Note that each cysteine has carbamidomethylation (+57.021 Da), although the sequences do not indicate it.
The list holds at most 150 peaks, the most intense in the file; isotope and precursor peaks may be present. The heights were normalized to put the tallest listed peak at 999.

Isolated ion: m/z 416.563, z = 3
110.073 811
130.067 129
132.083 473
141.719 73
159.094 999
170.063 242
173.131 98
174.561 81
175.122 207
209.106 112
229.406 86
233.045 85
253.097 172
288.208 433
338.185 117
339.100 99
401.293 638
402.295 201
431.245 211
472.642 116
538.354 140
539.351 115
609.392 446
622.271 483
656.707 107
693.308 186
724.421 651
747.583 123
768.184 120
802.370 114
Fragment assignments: 175.122 = y_1 +R; 288.208 = y_2 +L; 401.293 = y_3 +L; 538.354 = y_4 +H; 609.392 = y_5 +A; 724.421 = y_6 +D; 431.245 = y_7++ +H; 209.106 = internal AH; 253.097 = internal HD; 338.185 = internal SLH; 110.073 = Imm-H; 159.094 = Imm-W; 402.295 = y_3 iso1
Top candidate: WSLHDAHLLR - 99%
Intensity explained: 65%; Bonds covered: 7 of 9; From protein: DDB1- and CUL4-associated factor 4-like protein 1 (DCAF4L1, Q3SXM0); Location: 341-350

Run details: Source organism: Homo sapiens. The fragments were produced by HCD.